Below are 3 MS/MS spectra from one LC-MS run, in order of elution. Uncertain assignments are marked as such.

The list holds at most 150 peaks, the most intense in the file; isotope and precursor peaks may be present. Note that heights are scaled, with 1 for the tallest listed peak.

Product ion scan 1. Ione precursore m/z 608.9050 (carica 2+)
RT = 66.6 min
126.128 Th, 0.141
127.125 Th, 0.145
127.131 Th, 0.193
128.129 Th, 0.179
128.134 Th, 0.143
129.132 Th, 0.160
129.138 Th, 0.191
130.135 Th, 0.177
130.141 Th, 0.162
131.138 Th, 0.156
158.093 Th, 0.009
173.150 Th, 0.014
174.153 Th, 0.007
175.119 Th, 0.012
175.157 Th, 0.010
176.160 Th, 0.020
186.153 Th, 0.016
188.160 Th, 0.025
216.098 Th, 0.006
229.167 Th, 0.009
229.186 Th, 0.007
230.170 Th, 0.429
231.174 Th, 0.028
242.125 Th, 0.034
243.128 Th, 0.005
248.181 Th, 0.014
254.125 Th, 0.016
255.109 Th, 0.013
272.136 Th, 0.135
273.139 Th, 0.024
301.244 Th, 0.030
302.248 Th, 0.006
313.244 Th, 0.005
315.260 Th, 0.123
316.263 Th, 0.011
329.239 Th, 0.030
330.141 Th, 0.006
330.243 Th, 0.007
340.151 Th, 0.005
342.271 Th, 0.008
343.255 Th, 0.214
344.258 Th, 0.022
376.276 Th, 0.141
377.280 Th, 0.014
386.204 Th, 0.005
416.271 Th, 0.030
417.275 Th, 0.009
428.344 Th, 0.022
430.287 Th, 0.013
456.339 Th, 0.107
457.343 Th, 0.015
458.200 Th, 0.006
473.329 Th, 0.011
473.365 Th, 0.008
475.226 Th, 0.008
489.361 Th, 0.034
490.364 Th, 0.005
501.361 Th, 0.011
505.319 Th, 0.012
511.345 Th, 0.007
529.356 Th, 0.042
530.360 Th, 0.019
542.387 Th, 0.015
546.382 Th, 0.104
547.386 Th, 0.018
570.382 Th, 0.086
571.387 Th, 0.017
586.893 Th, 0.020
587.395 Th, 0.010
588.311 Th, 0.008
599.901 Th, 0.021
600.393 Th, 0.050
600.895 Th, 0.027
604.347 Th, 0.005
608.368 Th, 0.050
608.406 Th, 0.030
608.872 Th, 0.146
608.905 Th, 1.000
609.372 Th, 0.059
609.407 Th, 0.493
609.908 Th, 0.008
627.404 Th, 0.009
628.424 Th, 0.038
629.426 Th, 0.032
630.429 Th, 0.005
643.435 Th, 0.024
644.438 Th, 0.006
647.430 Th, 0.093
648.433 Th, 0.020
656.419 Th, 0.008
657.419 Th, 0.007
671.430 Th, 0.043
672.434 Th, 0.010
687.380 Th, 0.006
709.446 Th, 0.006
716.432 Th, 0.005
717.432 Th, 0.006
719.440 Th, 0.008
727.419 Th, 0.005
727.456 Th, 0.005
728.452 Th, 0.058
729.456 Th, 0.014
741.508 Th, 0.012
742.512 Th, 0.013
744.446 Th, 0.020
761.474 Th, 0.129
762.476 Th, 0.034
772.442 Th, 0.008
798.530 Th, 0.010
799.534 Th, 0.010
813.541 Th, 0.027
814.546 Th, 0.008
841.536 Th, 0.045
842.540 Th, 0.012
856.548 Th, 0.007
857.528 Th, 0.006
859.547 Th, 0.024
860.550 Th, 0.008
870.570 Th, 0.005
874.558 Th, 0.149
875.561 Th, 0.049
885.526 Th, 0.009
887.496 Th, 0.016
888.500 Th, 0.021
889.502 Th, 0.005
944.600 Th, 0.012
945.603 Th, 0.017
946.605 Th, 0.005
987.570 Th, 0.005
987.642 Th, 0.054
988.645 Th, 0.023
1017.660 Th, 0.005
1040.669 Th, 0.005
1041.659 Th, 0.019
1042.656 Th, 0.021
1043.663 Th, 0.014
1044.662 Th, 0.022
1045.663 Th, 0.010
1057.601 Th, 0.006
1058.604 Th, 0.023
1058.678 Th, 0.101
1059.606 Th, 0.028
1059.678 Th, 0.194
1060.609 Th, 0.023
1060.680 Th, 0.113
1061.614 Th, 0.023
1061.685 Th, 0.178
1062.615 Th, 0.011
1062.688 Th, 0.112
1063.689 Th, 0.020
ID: (+229.16)-LLNTGLK(+229.16)
Reliability: 95%
Peak identities: 126.128 -> reporter; 127.125 -> reporter; 127.131 -> reporter; 128.129 -> reporter; 128.134 -> reporter; 129.132 -> reporter; 129.138 -> reporter; 130.135 -> reporter; 130.141 -> reporter; 131.138 -> reporter; 216.098 -> int. NT; 230.170 -> intact tag; 231.174 -> intact tag iso1; 315.260 -> a1; 316.263 -> a1 iso1; 343.255 -> b1; 344.258 -> b1 iso1; 376.276 -> y1; 377.280 -> y1 iso1; 386.204 -> int. LNTG; 428.344 -> a2; 456.339 -> b2; 457.343 -> b2 iso1; 489.361 -> y2; 490.364 -> y2 iso1; 529.356 -> y3-NH3; 530.360 -> y3-NH3 iso1; 542.387 -> a3; 546.382 -> y3; 547.386 -> y3 iso1; 570.382 -> b3; 571.387 -> b3 iso1; 599.901 -> precursor-H2O++; 600.393 -> precursor-NH3++; 600.895 -> precursor-NH3++ iso1; 608.905 -> precursor++; 609.407 -> precursor++ iso1; 609.908 -> precursor++ iso2; 643.435 -> a4; 644.438 -> a4 iso1; 647.430 -> y4; 648.433 -> y4 iso1; 671.430 -> b4; 672.434 -> b4 iso1; 728.452 -> b5; 729.456 -> b5 iso1; 744.446 -> y5-NH3; 761.474 -> y5; 762.476 -> y5 iso1; 813.541 -> a6; 814.546 -> a6 iso1; 841.536 -> b6; 842.540 -> b6 iso1; 856.548 -> y6-H2O; 857.528 -> y6-NH3; 874.558 -> y6; 875.561 -> y6 iso1

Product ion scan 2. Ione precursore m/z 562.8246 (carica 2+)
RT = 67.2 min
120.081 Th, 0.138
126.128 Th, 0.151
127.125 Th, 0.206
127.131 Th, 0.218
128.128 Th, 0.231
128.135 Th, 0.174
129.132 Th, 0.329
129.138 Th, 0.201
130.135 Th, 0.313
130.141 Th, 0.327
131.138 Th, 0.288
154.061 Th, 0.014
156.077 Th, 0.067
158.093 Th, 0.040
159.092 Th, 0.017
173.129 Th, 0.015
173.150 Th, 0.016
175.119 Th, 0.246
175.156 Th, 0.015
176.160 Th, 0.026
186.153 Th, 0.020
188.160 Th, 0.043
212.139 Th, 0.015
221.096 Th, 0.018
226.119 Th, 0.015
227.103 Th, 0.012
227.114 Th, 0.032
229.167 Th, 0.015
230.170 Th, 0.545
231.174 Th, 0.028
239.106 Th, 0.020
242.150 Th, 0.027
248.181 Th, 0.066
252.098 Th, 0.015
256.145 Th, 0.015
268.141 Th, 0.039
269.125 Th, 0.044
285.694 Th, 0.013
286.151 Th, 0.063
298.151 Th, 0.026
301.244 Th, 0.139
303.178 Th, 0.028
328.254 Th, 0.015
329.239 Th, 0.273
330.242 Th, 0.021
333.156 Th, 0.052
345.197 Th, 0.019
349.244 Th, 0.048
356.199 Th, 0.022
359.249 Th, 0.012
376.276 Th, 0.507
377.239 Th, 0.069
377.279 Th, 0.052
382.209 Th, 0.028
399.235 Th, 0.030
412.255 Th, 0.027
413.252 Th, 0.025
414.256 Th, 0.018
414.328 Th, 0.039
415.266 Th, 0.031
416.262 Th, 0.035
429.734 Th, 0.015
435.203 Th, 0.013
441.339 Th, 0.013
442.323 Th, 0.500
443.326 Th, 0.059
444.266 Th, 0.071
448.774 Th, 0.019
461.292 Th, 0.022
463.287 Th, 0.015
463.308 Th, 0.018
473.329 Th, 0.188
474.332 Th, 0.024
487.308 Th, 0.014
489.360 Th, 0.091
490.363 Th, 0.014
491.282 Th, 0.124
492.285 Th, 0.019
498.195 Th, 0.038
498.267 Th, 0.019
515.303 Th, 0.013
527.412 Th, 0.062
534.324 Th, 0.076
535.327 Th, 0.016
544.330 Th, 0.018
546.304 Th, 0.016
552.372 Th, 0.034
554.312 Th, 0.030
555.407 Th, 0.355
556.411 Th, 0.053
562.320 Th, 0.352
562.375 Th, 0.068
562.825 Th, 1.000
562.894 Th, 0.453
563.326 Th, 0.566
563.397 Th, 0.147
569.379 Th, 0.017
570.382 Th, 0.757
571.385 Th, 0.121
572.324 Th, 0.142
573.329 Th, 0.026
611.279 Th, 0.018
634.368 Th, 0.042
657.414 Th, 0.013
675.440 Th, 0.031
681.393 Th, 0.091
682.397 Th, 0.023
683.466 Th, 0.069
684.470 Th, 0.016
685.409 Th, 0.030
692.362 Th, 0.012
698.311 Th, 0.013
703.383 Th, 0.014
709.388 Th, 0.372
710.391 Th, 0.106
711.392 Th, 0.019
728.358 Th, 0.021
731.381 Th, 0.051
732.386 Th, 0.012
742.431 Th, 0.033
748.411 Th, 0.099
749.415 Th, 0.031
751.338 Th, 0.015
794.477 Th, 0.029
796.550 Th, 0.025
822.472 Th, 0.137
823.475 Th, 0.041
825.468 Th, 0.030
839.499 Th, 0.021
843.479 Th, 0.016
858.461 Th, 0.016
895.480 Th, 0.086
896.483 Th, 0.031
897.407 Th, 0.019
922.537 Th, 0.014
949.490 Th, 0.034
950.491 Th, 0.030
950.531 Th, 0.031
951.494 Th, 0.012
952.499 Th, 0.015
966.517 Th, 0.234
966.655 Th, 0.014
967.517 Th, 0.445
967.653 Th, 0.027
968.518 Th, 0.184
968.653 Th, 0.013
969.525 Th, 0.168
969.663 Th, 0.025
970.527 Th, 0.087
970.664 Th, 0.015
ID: (+229.16)-FNAFLQR
Reliability: 50%
Peak identities: 120.081 -> Imm-F; 126.128 -> reporter; 127.125 -> reporter; 127.131 -> reporter; 128.128 -> reporter; 128.135 -> reporter; 129.132 -> reporter; 129.138 -> reporter; 130.135 -> reporter; 130.141 -> reporter; 131.138 -> reporter; 158.093 -> y1-NH3; 175.119 -> y1; 230.170 -> intact tag; 231.174 -> intact tag iso1; 286.151 -> y2-NH3; 303.178 -> y2; 333.156 -> int. NAF; 349.244 -> a1; 377.239 -> b1; 399.235 -> y3-NH3; 416.262 -> y3; 463.287 -> a2; 491.282 -> b2; 492.285 -> b2 iso1; 534.324 -> a3; 535.327 -> a3 iso1; 546.304 -> y4-NH3; 554.312 -> precursor-NH3++; 562.825 -> precursor++; 563.326 -> precursor++ iso1; 634.368 -> y5; 681.393 -> a4; 682.397 -> a4 iso1; 692.362 -> b4-NH3; 709.388 -> b4; 710.391 -> b4 iso1; 711.392 -> b4 iso2; 731.381 -> y6-NH3; 732.386 -> y6-NH3 iso1; 748.411 -> y6; 749.415 -> y6 iso1; 794.477 -> a5; 822.472 -> b5; 823.475 -> b5 iso1; 922.537 -> a6; 950.531 -> b6

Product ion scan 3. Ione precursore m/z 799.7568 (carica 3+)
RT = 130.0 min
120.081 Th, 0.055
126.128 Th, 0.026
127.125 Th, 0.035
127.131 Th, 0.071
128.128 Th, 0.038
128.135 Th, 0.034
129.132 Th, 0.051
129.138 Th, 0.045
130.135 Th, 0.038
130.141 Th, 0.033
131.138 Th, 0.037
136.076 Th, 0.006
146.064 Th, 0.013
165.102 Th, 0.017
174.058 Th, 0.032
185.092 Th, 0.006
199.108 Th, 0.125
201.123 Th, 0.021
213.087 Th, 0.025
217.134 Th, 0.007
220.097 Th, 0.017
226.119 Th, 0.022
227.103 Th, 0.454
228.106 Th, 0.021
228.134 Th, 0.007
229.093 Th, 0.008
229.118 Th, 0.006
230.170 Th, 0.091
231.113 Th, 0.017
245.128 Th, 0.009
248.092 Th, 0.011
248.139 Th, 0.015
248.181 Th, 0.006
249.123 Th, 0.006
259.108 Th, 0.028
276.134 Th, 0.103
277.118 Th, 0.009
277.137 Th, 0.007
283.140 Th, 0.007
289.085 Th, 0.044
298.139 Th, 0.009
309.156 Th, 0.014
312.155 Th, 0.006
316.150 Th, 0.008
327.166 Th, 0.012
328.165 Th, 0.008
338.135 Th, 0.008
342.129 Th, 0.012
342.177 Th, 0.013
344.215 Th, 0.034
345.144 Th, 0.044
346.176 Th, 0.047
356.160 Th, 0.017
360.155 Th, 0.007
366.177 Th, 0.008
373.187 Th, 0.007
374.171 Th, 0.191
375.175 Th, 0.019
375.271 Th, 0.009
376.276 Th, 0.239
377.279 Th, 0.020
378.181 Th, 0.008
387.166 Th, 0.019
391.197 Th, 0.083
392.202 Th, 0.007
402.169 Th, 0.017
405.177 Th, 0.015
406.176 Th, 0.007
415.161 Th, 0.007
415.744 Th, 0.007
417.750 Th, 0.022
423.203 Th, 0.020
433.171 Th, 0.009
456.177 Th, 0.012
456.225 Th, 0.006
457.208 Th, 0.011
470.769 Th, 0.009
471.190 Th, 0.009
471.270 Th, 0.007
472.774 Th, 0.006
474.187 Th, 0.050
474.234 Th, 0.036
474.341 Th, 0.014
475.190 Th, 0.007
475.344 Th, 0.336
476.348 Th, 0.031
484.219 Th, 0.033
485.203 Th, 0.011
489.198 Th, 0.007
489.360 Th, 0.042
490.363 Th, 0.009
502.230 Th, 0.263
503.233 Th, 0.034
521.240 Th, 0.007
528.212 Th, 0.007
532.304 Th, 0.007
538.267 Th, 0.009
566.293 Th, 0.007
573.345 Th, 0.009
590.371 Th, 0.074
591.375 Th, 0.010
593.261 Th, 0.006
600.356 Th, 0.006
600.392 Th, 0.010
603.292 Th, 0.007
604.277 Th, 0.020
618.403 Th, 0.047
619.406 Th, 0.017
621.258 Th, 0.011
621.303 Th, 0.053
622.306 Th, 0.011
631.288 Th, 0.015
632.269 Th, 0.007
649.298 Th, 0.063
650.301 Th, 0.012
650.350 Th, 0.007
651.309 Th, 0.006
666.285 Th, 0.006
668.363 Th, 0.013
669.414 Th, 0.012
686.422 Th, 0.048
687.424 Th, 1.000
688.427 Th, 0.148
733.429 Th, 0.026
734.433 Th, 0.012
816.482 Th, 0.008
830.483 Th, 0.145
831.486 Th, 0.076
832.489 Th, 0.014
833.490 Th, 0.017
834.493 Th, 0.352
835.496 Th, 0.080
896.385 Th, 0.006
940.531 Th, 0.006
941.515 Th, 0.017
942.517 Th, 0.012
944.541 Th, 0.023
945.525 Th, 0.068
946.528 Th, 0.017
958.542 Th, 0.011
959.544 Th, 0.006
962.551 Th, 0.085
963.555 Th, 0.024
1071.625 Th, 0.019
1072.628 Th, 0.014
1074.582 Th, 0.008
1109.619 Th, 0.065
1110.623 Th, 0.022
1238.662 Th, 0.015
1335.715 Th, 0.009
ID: (+42.01)-MDLSGPQTLNNILQPDELK(+229.16)
Reliability: 99%
Peak identities: 126.128 -> reporter; 127.125 -> reporter; 127.131 -> reporter; 128.128 -> reporter; 128.135 -> reporter; 129.132 -> reporter; 129.138 -> reporter; 130.135 -> reporter; 130.141 -> reporter; 131.138 -> reporter; 146.064 -> a1; 174.058 -> b1; 230.170 -> intact tag; 289.085 -> b2; 374.171 -> a3; 375.175 -> a3 iso1; 376.276 -> y1; 377.279 -> y1 iso1; 402.169 -> b3; 415.744 -> y5++; 470.769 -> y6-H2O++; 471.190 -> b4-H2O; 471.270 -> y6-H2O++ iso1; 489.198 -> b4; 489.360 -> y2; 490.363 -> y2 iso1; 528.212 -> b5-H2O; 600.392 -> y3-H2O; 618.403 -> y3; 619.406 -> y3 iso1; 733.429 -> y4; 734.433 -> y4 iso1; 830.483 -> y5; 831.486 -> y5 iso1; 832.489 -> y5 iso2; 940.531 -> y6-H2O; 941.515 -> y6-NH3; 942.517 -> y6-NH3 iso1; 958.542 -> y6; 959.544 -> y6 iso1; 1071.625 -> y7; 1072.628 -> y7 iso1

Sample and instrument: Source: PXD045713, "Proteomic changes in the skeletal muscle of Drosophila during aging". Sample from Drosophila melanogaster. Recorded for this sample: run type: fraction series; strain: w1118; material: thorax (skeletal muscle), male; mixed conditions: age 1 week and 8 weeks; fraction: 15. For digestion, trypsin was used. The mass spectrometer used was Orbitrap Fusion, with HCD as the fragmentation method.